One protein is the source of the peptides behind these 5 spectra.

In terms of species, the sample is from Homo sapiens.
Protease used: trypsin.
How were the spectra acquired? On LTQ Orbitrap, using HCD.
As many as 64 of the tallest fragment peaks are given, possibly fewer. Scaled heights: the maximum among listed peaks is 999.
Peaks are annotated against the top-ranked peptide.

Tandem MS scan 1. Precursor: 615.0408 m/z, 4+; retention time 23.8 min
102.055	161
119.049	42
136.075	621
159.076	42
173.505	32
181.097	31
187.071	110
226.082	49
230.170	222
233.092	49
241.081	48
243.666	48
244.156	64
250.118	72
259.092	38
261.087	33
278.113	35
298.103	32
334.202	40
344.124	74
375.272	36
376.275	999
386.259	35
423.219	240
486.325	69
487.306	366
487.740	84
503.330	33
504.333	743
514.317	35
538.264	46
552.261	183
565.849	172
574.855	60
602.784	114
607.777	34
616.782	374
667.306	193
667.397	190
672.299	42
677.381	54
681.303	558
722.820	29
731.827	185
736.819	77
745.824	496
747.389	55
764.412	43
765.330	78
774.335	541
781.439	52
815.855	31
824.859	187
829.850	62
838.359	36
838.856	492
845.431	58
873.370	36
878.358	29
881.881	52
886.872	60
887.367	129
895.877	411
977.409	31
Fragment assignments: y1 = 376.275, y2 = 504.333, y3 = 667.397, y3²⁺ = 334.202, y4 = 781.439, b5 = 845.431, b5²⁺ = 423.219, b6²⁺ = 487.740, b7²⁺ = 552.261, b8²⁺ = 616.782, b9²⁺ = 681.303, b10²⁺ = 745.824, b11²⁺ = 774.335, b12²⁺ = 838.856, b13²⁺ = 895.877, b14²⁺ = 977.409, y2-H2O = 486.325, y2-NH3 = 487.306, y2-NH3²⁺ = 244.156, y4-NH3 = 764.412, b8-H2O²⁺ = 607.777, b9-H2O²⁺ = 672.299, b10-H2O²⁺ = 736.819, b11-H2O²⁺ = 765.330, b12-H2O²⁺ = 829.850, b13-H2O²⁺ = 886.872, b13-NH3²⁺ = 887.367, internal EG-CO = 159.076, internal EG = 187.071, internal EE-H2O = 241.081, internal NY-CO = 250.118, internal EE = 259.092, internal NY = 278.113, immonium E = 102.055, immonium Y = 136.075, whole tag = 230.170
Suggested sequence: [+229.1629]-SQREDEEEEEGENYQK[+229.1629], 0.99

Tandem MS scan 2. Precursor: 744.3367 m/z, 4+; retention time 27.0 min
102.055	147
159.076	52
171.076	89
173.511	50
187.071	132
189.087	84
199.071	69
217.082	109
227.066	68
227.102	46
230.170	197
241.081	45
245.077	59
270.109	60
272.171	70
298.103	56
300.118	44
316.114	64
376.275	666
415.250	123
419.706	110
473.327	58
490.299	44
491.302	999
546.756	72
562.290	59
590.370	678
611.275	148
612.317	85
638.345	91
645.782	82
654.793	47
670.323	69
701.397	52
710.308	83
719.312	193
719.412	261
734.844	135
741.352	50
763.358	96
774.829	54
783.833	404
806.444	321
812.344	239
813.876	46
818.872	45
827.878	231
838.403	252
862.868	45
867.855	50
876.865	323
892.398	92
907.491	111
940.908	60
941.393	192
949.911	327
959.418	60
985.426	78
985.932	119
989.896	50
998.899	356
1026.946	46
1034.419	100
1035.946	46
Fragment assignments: y1 = 376.275, y2 = 491.302, y3 = 590.370, y4 = 719.412, y5 = 806.444, y6 = 907.491, b2 = 415.250, b7²⁺ = 546.756, b8²⁺ = 611.275, b9²⁺ = 654.793, b10²⁺ = 719.312, b11²⁺ = 783.833, b12²⁺ = 812.344, b13²⁺ = 876.865, b14²⁺ = 941.393, b15²⁺ = 998.899, b16²⁺ = 1034.419, y4-H2O = 701.397, b8-H3PO4²⁺ = 562.290, b9-H2O²⁺ = 645.782, b10-H3PO4²⁺ = 670.323, b10-H2O²⁺ = 710.308, b11-H3PO4²⁺ = 734.844, b11-H2O²⁺ = 774.829, b12-H3PO4²⁺ = 763.358, b13-H3PO4²⁺ = 827.878, b13-H2O²⁺ = 867.855, b14-H3PO4²⁺ = 892.398, b15-H3PO4²⁺ = 949.911, b15-H2O²⁺ = 989.896, b16-H3PO4²⁺ = 985.426, b17-H3PO4²⁺ = 1035.946, internal EG-CO = 159.076, internal TS-H2O = 171.076, internal EG = 187.071, internal TS = 189.087, internal ES-H2O = 199.071, internal ES = 217.082, internal ED-H2O = 227.066, internal ED = 245.077, internal EEG-H2O = 298.103, internal EEG = 316.114, immonium E = 102.055, whole tag = 230.170, b16-H3PO4²⁺ M+1 = 985.932
Suggested sequence: [+229.1629]-GQPRS[+79.9663]QEESEEGEEDATSEVDK[+229.1629], 0.99

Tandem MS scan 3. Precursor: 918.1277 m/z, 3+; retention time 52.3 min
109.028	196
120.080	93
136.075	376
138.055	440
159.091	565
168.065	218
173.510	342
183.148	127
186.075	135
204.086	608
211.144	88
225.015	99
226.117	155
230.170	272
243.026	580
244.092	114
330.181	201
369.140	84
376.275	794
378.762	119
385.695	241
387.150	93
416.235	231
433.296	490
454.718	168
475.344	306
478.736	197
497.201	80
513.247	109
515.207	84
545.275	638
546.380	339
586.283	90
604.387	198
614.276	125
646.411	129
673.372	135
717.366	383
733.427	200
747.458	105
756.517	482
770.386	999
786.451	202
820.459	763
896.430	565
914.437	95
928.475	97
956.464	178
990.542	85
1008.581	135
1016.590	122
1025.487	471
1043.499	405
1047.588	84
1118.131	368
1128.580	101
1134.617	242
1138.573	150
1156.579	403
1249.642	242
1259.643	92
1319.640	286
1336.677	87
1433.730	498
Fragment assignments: y1 = 376.275, y2 = 475.344, y3 = 604.387, y4 = 733.427, y5 = 820.459, y7 = 1047.588, y8 = 1134.617, y9 = 1249.642, y10 = 1336.677, y11 = 1433.730, y11²⁺ = 717.366, b2 = 416.235, b3 = 545.275, b5 = 770.386, b6 = 956.464, b7 = 1043.499, b8 = 1156.579, b9 = 1319.640, b7-H2O = 1025.487, b8-H2O = 1138.573, a6 = 928.475, a8 = 1128.580, internal PQ = 226.117, internal PSDS = 387.150, internal PSDSQ = 515.207, internal PSDSQV = 614.276, immonium Y = 136.075, immonium W = 159.091, whole tag = 230.170
Suggested sequence: [+229.1629]-ADEPQWSLYPSDSQVSEEVK[+229.1629], 0.99

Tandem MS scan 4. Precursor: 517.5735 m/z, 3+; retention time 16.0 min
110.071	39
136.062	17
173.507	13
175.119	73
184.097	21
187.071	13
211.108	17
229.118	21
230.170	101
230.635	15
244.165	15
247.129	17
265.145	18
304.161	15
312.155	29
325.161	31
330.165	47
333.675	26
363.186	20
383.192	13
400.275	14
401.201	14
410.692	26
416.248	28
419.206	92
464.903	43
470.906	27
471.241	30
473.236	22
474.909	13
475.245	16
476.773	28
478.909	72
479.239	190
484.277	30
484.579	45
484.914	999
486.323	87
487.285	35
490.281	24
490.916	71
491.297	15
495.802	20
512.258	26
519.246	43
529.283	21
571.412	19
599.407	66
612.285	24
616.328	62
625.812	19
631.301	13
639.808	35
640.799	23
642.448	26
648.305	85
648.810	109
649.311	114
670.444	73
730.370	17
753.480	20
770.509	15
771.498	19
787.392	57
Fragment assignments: y1 = 175.119, y2 = 304.161, y3²⁺ = 230.635, b1 = 416.248, b2 = 487.285, b3 = 616.328, b5 = 730.370, b6 = 787.392, y4-H3PO4 = 529.283, y4-H3PO4²⁺ = 265.145, y5-H3PO4²⁺ = 333.675, y8-H3PO4²⁺ = 419.206, y10-H3PO4²⁺ = 519.246, b10-H3PO4²⁺ = 639.808, precursor-H3PO4³⁺ = 484.914, internal EG = 187.071, immonium H = 110.071, whole tag = 230.170
Suggested sequence: [+229.1629]-WAEGGGHS[+79.9663]RER, 0.99

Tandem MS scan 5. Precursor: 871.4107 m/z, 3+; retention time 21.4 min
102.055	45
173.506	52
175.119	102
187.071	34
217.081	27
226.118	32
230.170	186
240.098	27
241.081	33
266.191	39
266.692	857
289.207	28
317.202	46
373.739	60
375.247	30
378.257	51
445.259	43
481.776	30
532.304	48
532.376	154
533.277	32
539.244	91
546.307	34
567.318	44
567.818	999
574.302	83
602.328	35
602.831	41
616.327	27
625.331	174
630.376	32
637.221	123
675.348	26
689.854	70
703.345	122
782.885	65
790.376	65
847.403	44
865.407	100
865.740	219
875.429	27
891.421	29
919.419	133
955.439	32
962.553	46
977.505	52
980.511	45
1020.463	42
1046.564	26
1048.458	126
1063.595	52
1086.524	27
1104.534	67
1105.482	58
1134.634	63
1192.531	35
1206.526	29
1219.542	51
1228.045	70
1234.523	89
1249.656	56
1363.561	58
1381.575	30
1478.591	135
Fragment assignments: y1 = 175.119, y2 = 532.376, y2²⁺ = 266.692, y4²⁺ = 373.739, y6 = 962.553, y6²⁺ = 481.776, y7 = 1063.595, y7²⁺ = 532.304, y8 = 1134.634, y8²⁺ = 567.818, y9 = 1249.656, y9²⁺ = 625.331, y10²⁺ = 689.854, y12²⁺ = 782.885, y13²⁺ = 847.403, y15²⁺ = 955.439, b1 = 317.202, b2 = 445.259, b3 = 574.302, b4 = 703.345, b5 = 790.376, b6 = 919.419, b7 = 1048.458, b8 = 1105.482, b9 = 1234.523, b10 = 1363.561, b11 = 1478.591, y3-NH3 = 630.376, y7-NH3 = 1046.564, y9-H2O²⁺ = 616.327, a1 = 289.207, a3 = 546.307, a4 = 675.348, a6 = 891.421, a7 = 1020.463, a9 = 1206.526, precursor-H2O³⁺ = 865.407, precursor-NH3³⁺ = 865.740, internal EG = 187.071, internal ES = 217.081, immonium E = 102.055, whole tag = 230.170
Suggested sequence: [+229.1629]-SQEESEEGEEDATSEVDK[+229.1629]R, 0.99

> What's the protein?
Secretogranin-1 (CHGB, P05060).

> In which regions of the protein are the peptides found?
WAEGGGHSRER (123-133), ADEPQWSLYPSDSQVSEEVK (134-153), SQREDEEEEEGENYQK (160-175), GQPRSQEESEEGEEDATSEVDK (255-276), SQEESEEGEEDATSEVDKR (259-277).

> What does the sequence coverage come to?
10%, that is 70 of 677 residues.